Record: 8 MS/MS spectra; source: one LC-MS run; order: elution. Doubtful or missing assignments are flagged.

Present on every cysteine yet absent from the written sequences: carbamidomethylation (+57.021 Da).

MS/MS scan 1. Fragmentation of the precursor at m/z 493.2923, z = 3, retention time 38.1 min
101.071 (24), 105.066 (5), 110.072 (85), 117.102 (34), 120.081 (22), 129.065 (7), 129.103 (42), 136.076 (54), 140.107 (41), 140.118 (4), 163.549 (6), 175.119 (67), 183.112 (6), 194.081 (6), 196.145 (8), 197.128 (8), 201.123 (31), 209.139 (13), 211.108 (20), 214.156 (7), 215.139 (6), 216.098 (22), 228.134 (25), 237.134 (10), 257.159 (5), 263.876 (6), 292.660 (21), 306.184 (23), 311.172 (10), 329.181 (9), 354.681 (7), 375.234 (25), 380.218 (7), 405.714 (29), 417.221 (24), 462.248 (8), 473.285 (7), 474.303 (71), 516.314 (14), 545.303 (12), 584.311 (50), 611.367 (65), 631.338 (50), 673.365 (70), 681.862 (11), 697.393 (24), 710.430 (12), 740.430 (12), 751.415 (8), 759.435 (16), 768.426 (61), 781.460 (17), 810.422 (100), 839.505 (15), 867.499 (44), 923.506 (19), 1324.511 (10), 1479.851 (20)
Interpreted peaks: 110.072 = imm H | 474.303 = y4 | 175.119 = y1 | 611.367 = y5 | 768.426 = b6 | 584.311 = b4 | 867.499 = b7 | 201.123 = internal VT | 375.234 = y3 | 697.393 = b5 | 306.184 = y5^2 | 292.660 = b4^2 | 781.460 = y7 | 839.505 = a7 | 209.139 = internal VH-28 | 710.430 = y6 | 237.134 = internal VH | 751.415 = b6-17 | 183.112 = internal VT-18 | 257.159 = y2-17
Sequences that fit:
1. RNEK[Propionyl]IAVHVTVR (90%)
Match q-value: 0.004

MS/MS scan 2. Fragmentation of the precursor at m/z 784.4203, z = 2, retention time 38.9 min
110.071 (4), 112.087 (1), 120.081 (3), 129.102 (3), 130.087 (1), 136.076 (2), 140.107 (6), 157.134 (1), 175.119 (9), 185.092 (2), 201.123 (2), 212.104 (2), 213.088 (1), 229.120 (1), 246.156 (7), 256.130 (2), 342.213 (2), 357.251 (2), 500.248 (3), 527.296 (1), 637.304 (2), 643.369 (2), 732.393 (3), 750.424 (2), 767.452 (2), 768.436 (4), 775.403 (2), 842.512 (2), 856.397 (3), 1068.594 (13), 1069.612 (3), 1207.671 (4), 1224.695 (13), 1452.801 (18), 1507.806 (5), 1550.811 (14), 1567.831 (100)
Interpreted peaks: 1567.831 = precursor | 1452.801 = y11 | 1224.695 = y9 | 1068.594 = y8 | 175.119 = y1 | 1207.671 = y9-17 | 110.071 = imm H | 120.081 = imm F | 500.248 = b4 | 201.123 = a2 | 775.403 = precursor-18^2 | 643.369 = y4 | 342.213 = y2-17 | 637.304 = b6-17 | 229.120 = b2 | 112.087 = imm R-17
Sequences that fit:
1. DLDRPGSK[Propionyl]FHK[Propionyl]R (45%)

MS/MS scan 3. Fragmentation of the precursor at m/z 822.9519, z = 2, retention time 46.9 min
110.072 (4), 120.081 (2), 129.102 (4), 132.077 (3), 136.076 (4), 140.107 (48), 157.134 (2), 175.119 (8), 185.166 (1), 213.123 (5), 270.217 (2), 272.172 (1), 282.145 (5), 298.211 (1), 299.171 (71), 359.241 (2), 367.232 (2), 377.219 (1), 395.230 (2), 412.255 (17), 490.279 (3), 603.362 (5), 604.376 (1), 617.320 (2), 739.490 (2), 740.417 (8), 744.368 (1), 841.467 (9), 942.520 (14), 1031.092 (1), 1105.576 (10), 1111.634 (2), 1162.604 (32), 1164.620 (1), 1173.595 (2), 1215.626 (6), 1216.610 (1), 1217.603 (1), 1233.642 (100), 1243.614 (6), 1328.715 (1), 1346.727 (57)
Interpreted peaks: 1233.642 = y10 | 299.171 = b2 | 1346.727 = y11 | 1162.604 = y9 | 412.255 = b3 | 942.520 = y7 | 1105.576 = y8 | 841.467 = y6 | 740.417 = y5 | 175.119 = y1 | 1215.626 = y10-18 | 603.362 = y4 | 282.145 = b2-17 | 136.076 = imm Y | 110.072 = imm H | 490.279 = y3 | 359.241 = y2 | 395.230 = b3-17 | 270.217 = internal K[Propionyl]I-28 | 617.320 = y10^2 | 1217.603 = y10-17 M+1 | 298.211 = internal K[Propionyl]I | 1216.610 = y10-17 | 1328.715 = y11-18
Sequences that fit:
1. NK[Propionyl]IAGYTTHLMK[Propionyl]R (90%)
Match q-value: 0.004

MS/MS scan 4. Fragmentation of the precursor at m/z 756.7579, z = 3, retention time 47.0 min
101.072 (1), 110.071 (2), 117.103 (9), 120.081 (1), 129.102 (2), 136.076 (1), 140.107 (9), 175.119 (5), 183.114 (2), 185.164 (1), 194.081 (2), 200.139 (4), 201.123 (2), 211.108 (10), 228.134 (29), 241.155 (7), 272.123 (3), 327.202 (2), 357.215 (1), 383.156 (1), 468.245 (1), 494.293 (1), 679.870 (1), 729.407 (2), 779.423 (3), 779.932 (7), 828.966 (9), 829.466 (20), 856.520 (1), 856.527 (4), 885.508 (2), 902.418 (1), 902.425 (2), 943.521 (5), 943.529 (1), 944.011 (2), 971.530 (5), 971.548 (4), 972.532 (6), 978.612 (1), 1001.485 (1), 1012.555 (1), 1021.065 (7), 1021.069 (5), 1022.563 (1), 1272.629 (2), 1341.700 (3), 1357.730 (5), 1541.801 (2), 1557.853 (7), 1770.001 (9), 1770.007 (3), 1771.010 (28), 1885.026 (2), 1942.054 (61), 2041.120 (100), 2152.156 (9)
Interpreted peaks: none made
Sequences that fit: no reliable match

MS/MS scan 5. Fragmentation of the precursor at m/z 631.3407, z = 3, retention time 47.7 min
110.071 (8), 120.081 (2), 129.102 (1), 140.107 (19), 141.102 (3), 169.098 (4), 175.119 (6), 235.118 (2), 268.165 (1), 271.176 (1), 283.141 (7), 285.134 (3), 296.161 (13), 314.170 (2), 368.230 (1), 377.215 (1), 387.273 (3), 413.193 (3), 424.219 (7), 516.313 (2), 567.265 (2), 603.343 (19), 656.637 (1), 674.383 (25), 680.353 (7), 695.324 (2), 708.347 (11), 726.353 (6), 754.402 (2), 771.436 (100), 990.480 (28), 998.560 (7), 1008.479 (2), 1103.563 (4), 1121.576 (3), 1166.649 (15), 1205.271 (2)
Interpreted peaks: 771.436 = y7 | 990.480 = b8-18 | 674.383 = y6 | 603.343 = y5 | 1166.649 = y11 | 296.161 = b2-18 | 708.347 = b5-18 | 110.071 = imm H | 283.141 = internal PAN | 424.219 = b3-18 | 998.560 = y9 | 175.119 = y1 | 726.353 = b5 | 1103.563 = b9-18 | 169.098 = internal PA | 141.102 = internal PA-28 | 285.134 = internal FH | 1121.576 = b9 | 387.273 = y3 | 413.193 = internal QFH | 314.170 = b2 | 1008.479 = b8 | 516.313 = y4 | 754.402 = y7-17 | 235.118 = internal HP | 120.081 = imm F | 271.176 = y2-17 | 377.215 = y7-18^2
Sequences that fit:
1. EK[Propionyl]QFHPANLPASEVLR (90%)
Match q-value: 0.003 | Protein: Acetolactate synthase small subunit, mitochondrial (ILV6, P25605)

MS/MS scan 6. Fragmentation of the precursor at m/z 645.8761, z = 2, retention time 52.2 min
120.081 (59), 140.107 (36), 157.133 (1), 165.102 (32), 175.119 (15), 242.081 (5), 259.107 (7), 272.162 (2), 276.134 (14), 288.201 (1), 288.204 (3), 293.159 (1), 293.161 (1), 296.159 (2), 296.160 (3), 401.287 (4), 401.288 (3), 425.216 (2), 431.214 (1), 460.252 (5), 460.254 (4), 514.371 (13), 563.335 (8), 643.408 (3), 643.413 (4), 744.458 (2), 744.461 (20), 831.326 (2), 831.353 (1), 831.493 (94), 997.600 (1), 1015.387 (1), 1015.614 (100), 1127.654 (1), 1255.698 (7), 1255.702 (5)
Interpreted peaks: 1015.614 = y8 | 831.493 = y7 | 120.081 = imm F | 744.461 = y6 | 175.119 = y1 | 276.134 = b2 | 514.371 = y4 | 563.335 = y9-18^2 | 259.107 = b2-17 | 643.413 = y5 | 460.254 = b3 | 401.287 = y3 | 288.204 = y2 | 272.162 = internal K[Propionyl]S | 997.600 = y8-18 | 431.214 = internal STEL
Sequences that fit:
1. FQK[Propionyl]STELLIR (90%)
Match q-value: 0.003 | Protein: Histone H3 (HHT1, P61830)

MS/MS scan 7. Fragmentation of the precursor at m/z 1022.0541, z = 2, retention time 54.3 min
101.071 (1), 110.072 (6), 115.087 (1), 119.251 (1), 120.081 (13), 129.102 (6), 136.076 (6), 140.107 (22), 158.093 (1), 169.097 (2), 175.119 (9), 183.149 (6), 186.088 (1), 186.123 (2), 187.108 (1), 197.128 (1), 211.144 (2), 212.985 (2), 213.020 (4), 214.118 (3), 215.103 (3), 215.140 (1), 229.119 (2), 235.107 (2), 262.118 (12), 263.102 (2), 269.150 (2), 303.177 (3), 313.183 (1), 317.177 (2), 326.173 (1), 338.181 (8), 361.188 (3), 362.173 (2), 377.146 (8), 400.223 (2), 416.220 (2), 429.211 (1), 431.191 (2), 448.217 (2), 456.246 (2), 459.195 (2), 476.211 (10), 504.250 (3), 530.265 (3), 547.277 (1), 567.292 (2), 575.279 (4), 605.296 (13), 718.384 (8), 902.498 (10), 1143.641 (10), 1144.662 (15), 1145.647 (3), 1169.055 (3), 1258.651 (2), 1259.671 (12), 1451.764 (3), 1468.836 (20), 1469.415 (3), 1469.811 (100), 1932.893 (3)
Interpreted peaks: 120.081 = imm F | 605.296 = y5 | 1143.641 = y9 | 476.211 = b4 | 902.498 = y7 | 175.119 = y1 | 718.384 = y6 | 377.146 = internal DFN | 575.279 = b5 | 504.250 = y4 | 1451.764 = y12-17 | 361.188 = internal FNV | 303.177 = y2 | 215.103 = b2 | 1258.651 = y10 | 448.217 = a4 | 362.173 = b3 | 459.195 = b4-17 | 158.093 = y1-17 | 101.071 = imm Q | 187.108 = a2
Sequences that fit:
1. VDFNVPLDGK[Propionyl]K[Propionyl]ITSNQR (90%)
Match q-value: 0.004 | Protein: Phosphoglycerate kinase (PGK1, P00560)

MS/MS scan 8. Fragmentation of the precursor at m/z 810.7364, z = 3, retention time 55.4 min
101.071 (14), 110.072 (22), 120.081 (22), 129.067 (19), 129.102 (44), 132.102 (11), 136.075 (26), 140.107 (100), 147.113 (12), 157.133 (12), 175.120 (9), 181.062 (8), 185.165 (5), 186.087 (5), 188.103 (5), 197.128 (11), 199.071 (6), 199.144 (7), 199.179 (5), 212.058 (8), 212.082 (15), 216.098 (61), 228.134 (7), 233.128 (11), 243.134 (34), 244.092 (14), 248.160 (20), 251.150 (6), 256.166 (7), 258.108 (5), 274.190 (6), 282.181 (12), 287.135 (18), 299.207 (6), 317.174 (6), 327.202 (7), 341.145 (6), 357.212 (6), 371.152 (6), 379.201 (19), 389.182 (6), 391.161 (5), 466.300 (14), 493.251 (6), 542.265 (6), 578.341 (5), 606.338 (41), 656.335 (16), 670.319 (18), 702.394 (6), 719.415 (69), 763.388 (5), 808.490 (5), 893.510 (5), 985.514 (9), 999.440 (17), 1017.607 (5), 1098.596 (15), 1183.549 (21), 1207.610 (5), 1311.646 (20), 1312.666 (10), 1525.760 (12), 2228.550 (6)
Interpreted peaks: 216.098 = b2 | 129.102 = y1-18 | 136.075 = imm Y | 120.081 = imm F | 1183.549 = y10 | 1311.646 = y11 | 248.160 = y2 | 379.201 = y3 | 287.135 = b3 | 670.319 = y6 | 999.440 = y9 | 656.335 = y11^2 | 244.092 = internal DGA | 147.113 = y1 | 199.071 = b2-17 | 542.265 = y4 | 763.388 = y13^2 | 188.103 = a2 | 391.161 = internal NEF
Sequences that fit:
1. TNAENEFVTIKK[Propionyl]DVDGAYMTK (85%)
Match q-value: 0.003 | Protein: Keratin, type II cytoskeletal 1 (KRT1, P04264)

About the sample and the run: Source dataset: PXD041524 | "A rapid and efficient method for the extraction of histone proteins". Sample organism: Saccharomyces cerevisiae. Enzymatic digestion was performed using trypsin. Spectra were acquired on Q Exactive HF.